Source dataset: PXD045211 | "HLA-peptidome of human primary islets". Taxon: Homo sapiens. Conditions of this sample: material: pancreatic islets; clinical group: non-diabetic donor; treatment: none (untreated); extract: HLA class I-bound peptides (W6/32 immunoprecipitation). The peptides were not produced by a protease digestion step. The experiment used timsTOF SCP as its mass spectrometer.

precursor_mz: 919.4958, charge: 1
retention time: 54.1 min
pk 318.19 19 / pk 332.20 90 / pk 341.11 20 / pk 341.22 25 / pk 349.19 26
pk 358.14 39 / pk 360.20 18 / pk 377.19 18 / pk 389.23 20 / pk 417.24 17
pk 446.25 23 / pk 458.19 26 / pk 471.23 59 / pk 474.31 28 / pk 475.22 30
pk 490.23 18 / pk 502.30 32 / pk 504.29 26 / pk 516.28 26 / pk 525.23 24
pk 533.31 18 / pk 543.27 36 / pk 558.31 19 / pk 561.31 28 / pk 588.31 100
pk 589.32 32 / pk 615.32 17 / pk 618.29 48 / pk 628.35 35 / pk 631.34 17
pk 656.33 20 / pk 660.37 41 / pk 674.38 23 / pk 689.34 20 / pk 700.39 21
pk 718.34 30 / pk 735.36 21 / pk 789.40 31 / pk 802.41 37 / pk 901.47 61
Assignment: ALFLGGNEV (prob. 80%); AIFLADGNV (prob. 10%); ALFPSASQV (prob. 5%)
Annotation (first sequence): 318.19: internal FLG | 332.20: b3 | 358.14: internal GGNE | 458.19: y5-NH3 | 474.31: a5 | 475.22: y5 | 502.30: b5 | 588.31: y6 | 656.33: b7-NH3 | 718.34: y7-NH3 | 735.36: y7 | 802.41: b8 | 901.47: precursor-H2O